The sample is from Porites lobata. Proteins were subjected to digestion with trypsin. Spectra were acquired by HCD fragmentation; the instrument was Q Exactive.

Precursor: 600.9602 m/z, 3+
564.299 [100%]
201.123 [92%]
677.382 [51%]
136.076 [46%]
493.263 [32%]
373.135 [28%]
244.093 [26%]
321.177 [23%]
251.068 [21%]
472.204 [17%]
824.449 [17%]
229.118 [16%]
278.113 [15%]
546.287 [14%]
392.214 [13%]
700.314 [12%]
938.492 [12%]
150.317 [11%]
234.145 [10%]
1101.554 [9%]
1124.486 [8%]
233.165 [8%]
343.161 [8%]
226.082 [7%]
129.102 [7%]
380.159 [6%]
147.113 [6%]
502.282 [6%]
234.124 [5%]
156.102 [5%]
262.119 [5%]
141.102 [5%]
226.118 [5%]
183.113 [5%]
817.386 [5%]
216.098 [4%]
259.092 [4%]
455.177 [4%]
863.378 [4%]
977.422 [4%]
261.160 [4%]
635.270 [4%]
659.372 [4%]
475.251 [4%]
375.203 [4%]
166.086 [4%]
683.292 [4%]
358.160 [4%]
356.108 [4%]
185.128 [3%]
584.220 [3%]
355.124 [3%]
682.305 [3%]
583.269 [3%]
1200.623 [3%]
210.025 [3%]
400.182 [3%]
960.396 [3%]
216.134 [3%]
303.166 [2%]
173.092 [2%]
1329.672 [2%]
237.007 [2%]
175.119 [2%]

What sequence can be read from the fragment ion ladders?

The precursor at m/z 600.9602 with charge 3+ has a neutral mass of 1799.859 Da.

Starting from water plus a proton (19.018), the y series reads from the C-terminus:
y1 147.113: +128.095 = K
y2 234.145: +87.032 = S
y3 321.177: +87.032 = S
y4 392.214: +71.037 = A
y5 493.263: +101.049 = T
y6 564.299: +71.036 = A
y7 677.382: +113.083 = L/I
y8 824.449: +147.067 = F
y9 938.492: +114.043 = N
y10 1101.554: +163.062 = Y
y11 1200.623: +99.069 = V
y12 1329.672: +129.049 = E
Remaining mass between the last y ion and MH+: 471.19 = a gap, left open

b ions: N-terminus first, starting mass one proton (1.007):
b2 229.118: +228.111 = a gap consistent with D + L/I, or E + V, or M + P
b3 343.161: +114.043 = N
b4 472.204: +129.043 = E
b6 700.314: +228.110 = a gap consistent with D + L/I, or E + V, or M + P
b7 863.378: +163.064 = Y
b8 977.422: +114.044 = N
b9 1124.486: +147.064 = F

Result: <228.111>NEEVYNFLATASSK, incomplete where a mass is shown. Mass does not tell L from I, so L stands for either.

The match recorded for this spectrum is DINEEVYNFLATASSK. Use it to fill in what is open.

- DI: calculated 228.111, observed 228.111
Its calculated mass is 1799.858 Da, and the precursor gives 1799.859.

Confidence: 0.99
Fragment matches:
147.113	y1
234.145	y2
321.177	y3
392.214	y4
493.263	y5
564.299	y6
677.382	y7
824.449	y8
938.492	y9
1101.554	y10
1200.623	y11
1329.672	y12
229.118	b2
343.161	b3
472.204	b4
700.314	b6
863.378	b7
977.422	b8
1124.486	b9
129.102	y1-H2O
216.134	y2-H2O
303.166	y3-H2O
475.251	y5-H2O
546.287	y6-H2O
659.372	y7-H2O
455.177	b4-NH3
584.220	b5-NH3
682.305	b6-H2O
683.292	b6-NH3
960.396	b8-NH3
201.123	a2
173.092	int(AT)
185.128	int(LA)
216.098	int(NE-CO)
226.082	int(NE-H2O)
233.165	int(FL-CO)
234.124	int(NF-CO)
244.093	int(NE)
259.092	int(EE)
261.160	int(FL)
262.119	int(NF)
278.113	int(YN)
355.124	int(NEE-H2O)
358.160	int(EEV)
373.135	int(NEE)
375.203	int(NFL)
136.076	imm. Y